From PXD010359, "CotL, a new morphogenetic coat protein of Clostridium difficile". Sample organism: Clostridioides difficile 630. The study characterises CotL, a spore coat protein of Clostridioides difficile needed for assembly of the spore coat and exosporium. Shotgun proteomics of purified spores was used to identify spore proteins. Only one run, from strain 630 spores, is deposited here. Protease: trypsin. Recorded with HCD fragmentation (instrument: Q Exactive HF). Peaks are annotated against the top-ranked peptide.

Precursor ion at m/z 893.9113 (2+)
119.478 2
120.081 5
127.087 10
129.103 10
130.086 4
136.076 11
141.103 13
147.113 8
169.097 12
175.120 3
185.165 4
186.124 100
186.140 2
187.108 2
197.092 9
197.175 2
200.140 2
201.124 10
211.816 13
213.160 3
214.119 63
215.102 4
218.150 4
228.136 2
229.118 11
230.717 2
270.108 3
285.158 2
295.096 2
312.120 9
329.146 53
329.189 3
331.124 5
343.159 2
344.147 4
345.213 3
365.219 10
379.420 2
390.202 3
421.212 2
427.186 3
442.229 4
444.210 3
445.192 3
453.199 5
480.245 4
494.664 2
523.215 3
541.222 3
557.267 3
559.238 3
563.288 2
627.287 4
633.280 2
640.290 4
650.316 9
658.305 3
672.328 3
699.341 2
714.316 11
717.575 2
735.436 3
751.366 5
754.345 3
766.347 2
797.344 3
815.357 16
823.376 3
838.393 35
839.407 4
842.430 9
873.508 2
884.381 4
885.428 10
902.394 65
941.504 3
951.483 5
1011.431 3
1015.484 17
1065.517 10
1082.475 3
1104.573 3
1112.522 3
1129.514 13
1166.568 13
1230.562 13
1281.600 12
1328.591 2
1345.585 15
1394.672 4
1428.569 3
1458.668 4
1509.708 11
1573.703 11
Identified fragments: 147.113 -> y1 | 218.150 -> y2 | 365.219 -> y3 | 480.245 -> y4 | 627.287 -> y5 | 714.316 -> y6 | 815.357 -> y7 | 902.394 -> y8 | 1015.484 -> y9 | 1129.514 -> y10 | 1230.562 -> y11 | 1345.585 -> y12 | 1458.668 -> y13 | 1573.703 -> y14 | 214.119 -> b2 | 329.146 -> b3 | 442.229 -> b4 | 658.305 -> b6 | 885.428 -> b8 | 129.103 -> y1-H2O | 130.086 -> y1-NH3 | 200.140 -> y2-H2O | 201.124 -> y2-NH3 | 650.316 -> y6-CH4SO | 751.366 -> y7-CH4SO | 797.344 -> y7-H2O | 838.393 -> y8-CH4SO | 884.381 -> y8-H2O | 951.483 -> y9-CH4SO | 1065.517 -> y10-CH4SO | 1166.568 -> y11-CH4SO | 1281.600 -> y12-CH4SO | 1394.672 -> y13-CH4SO | 1509.708 -> y14-CH4SO | 197.092 -> b2-NH3 | 312.120 -> b3-NH3 | 640.290 -> b6-H2O | 754.345 -> b7-H2O | 186.124 -> a2 | 187.108 -> internal-VD-CO | 215.102 -> internal-VD | 228.136 -> internal-NI | 229.118 -> internal-DL | 331.124 -> internal-DTN | 344.147 -> internal-DLD | 444.210 -> internal-LDTN | 445.192 -> internal-DLDT | 120.081 -> Imm-F
Possible sequences: {"NVDLDTNISTSM(ox)DFAK": "very high"}
Modified residues: oxidation on M12; Elemental formula: C74H119N19O30S; Calculated monoisotopic mass: 1785.8091 Da; Bond coverage: 14 of 15; Species: Clostridioides difficile; Order not shown by the fragments: N1-V2